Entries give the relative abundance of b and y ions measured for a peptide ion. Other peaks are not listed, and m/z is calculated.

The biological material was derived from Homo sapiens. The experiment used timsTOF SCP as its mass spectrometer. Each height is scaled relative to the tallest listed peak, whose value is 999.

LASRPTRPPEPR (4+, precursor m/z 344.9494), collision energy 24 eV
```
- [272.172] 999 y2
- [298.164] 896 y5^2
- [426.738] 919 y7^2
- [475.264] 999 y8^2
- [498.267] 471 y4
- [553.315] 436 y9^2
- [595.320] 574 y5
- [626.362] 436 b6
- [632.349] 494 y11^2
```

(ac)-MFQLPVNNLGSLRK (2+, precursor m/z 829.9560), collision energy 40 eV
```
- [303.214] 614 y2
- [321.127] 999 b2
- [416.298] 458 y3
- [449.185] 623 b3
- [503.330] 678 y4
- [560.352] 275 y5
- [562.269] 275 b4
- [659.322] 275 b5
- [673.436] 101 y6
- [787.478] 339 y7
- [901.521] 92 y8
- [986.476] 467 b8
- [1097.643] 440 y10
- [1099.560] 192 b9
```

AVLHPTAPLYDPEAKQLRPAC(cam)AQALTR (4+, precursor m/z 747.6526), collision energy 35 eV
```
- [284.197] 95 b3
- [345.700] 999 b7^2
- [421.256] 957 b4
- [460.288] 662 y4
- [518.309] 442 b5
- [572.306] 810 y10^2
- [619.356] 536 b6
- [628.848] 789 y11^2
- [638.340] 294 b12^2
- [690.393] 967 b7
- [692.878] 558 y12^2
- [756.925] 547 y13^2
- [792.444] 768 y14^2
- [819.414] 673 y7
- [856.965] 652 y15^2
- [890.451] 368 y8
- [900.530] 526 b9
- [905.491] 305 y16^2
- [963.005] 652 y17^2
- [987.504] 473 y9
- [1044.536] 252 y18^2
- [1063.594] 231 b10
- [1178.620] 95 b11
```

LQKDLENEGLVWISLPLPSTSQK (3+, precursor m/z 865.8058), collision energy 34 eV
```
- [370.245] 96 b3
- [429.240] 999 y8^2
- [485.272] 96 b4
- [570.798] 989 b10^2
- [620.333] 951 b11^2
- [647.336] 461 y6
- [713.372] 653 b12^2
- [727.398] 442 b6
- [760.420] 442 y7
- [769.914] 547 b13^2
- [813.430] 730 b14^2
- [841.441] 327 b7
- [857.473] 672 y8
- [869.972] 547 b15^2
- [1057.589] 96 y10
```

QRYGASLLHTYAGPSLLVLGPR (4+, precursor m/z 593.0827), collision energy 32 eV
```
- [271.176] 405 y5^2
- [272.172] 694 y2
- [329.193] 215 y3
- [442.277] 702 y4
- [476.303] 710 y9^2
- [513.778] 429 b9^2
- [541.346] 999 y5
- [564.301] 603 b10^2
- [645.833] 487 b11^2
- [654.430] 495 y6
- [758.389] 759 b14^2
- [776.405] 149 b7
- [801.905] 462 b15^2
- [854.546] 289 y8
- [858.447] 735 b16^2
- [889.489] 495 b8
- [964.523] 314 b18^2
```

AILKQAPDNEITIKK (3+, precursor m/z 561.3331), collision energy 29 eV
```
- [275.208] 608 y2
- [298.213] 825 b3
- [361.732] 576 b7^2
- [423.258] 836 y7^2
- [426.307] 619 b4
- [476.267] 999 b9^2
- [489.340] 706 y4
- [529.298] 966 y9^2
- [540.788] 717 b10^2
- [554.366] 879 b5
- [602.424] 858 y5
- [625.403] 771 b6
- [628.846] 619 y11^2
- [692.893] 673 y12^2
- [704.396] 261 b13^2
- [722.456] 912 b7
- [731.466] 217 y6
- [749.435] 879 y13^2
- [768.443] 337 b14^2
- [837.483] 206 b8
- [845.509] 467 y7
- [951.526] 271 b9
- [1057.589] 489 y9
- [1128.626] 239 y10
```

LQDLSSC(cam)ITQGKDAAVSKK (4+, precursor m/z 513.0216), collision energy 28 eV
```
- [242.150] 322 b2
- [275.208] 294 y2
- [357.177] 375 b3
- [362.240] 98 y3
- [452.267] 351 y9^2
- [461.308] 277 y4
- [470.261] 106 b4
- [516.296] 999 y10^2
- [532.345] 196 y5
- [557.293] 396 b5
- [566.820] 167 y11^2
- [603.382] 82 y6
- [623.362] 310 y12^2
- [703.377] 241 y13^2
- [718.409] 110 y7
- [746.893] 290 y14^2
- [790.409] 318 y15^2
- [804.356] 155 b7
- [903.526] 130 y9
- [1132.632] 73 y11
```

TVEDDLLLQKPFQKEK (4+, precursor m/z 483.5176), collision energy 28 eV
```
- [404.250] 535 y3
- [445.193] 393 b4
- [532.309] 378 y4
- [560.220] 440 b5
- [573.338] 661 y9^2
- [629.880] 999 y10^2
- [673.304] 346 b6
- [743.935] 409 y12^2
- [776.430] 393 y6
```

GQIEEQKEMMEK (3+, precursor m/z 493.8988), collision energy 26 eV
```
- [276.155] 396 y2
- [407.196] 999 y3
- [428.214] 335 b4
- [526.741] 439 y8^2
- [538.236] 378 y4
- [591.263] 536 y9^2
- [647.805] 700 y10^2
- [667.279] 55 y5
- [667.292] 158 b11^2
- [795.374] 445 y6
- [923.432] 152 y7
- [942.453] 61 b8
- [1052.475] 128 y8
- [1181.518] 152 y9
```

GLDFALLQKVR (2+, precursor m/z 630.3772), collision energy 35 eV
```
- [286.140] 887 b3
- [402.282] 476 y3
- [433.208] 345 b4
- [504.245] 364 b5
- [530.341] 999 y4
- [617.329] 205 b6
- [643.425] 439 y5
- [756.509] 598 y6
- [827.546] 383 y7
- [974.615] 196 y8
- [1089.641] 532 y9
```

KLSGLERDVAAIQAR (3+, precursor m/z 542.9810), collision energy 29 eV
```
- [374.215] 615 y3
- [558.336] 999 y5
- [628.366] 96 b6
- [629.373] 672 y6
- [649.862] 980 y12^2
- [693.378] 672 y13^2
- [749.920] 577 y14^2
- [843.468] 547 y8
```

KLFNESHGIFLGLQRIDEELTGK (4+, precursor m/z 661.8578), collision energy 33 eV
```
- [204.134] 276 y2
- [305.182] 861 y3
- [360.190] 359 b6^2
- [418.266] 171 y4
- [428.719] 342 b7^2
- [457.230] 999 b8^2
- [513.772] 315 b9^2
- [587.306] 315 b10^2
- [594.815] 706 y10^2
- [632.340] 281 b5
- [643.848] 55 b11^2
- [651.357] 210 y11^2
- [672.359] 558 b12^2
- [676.351] 144 y6
- [679.867] 723 y12^2
- [719.372] 276 b6
- [736.409] 61 y13^2
- [809.944] 491 y14^2
- [894.996] 320 y16^2
- [913.453] 292 b8
- [927.523] 248 b16^2
- [963.526] 188 y17^2
- [1026.537] 105 b9
- [1114.079] 265 b19^2
```

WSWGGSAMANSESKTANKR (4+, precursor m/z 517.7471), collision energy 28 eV
```
- [274.119] 646 b2
- [460.198] 585 b3
- [467.259] 686 y8^2
- [488.294] 525 y4
- [510.775] 454 y9^2
- [517.219] 797 b4
- [567.797] 999 y10^2
- [574.241] 747 b5
- [589.342] 616 y5
- [603.315] 807 y11^2
- [668.836] 787 y12^2
- [704.354] 545 y13^2
- [717.437] 434 y6
- [804.469] 555 y7
- [1134.586] 272 y10
```